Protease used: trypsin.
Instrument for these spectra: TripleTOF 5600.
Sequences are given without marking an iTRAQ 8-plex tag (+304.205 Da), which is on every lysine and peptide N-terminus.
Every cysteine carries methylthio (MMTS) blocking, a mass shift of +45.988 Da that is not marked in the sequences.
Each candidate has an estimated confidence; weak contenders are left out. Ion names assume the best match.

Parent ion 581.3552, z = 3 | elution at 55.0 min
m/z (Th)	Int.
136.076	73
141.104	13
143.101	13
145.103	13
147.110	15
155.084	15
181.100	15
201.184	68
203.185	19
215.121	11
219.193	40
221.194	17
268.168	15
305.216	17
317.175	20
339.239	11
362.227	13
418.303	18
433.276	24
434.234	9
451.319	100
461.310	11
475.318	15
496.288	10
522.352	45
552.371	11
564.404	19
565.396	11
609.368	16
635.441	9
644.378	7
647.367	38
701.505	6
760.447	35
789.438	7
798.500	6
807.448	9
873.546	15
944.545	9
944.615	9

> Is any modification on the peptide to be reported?
Negative.

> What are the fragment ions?
451.32 y1, 136.08 imm. Y, 522.35 y2, 647.37 b3, 760.45 b4, 433.28 b1, 305.22 intact tag, 873.55 b5, 635.44 y3, 798.50 y4

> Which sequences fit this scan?
QVDLLAYIAK [0.90]

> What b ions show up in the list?
b1, b3, b4 and b5.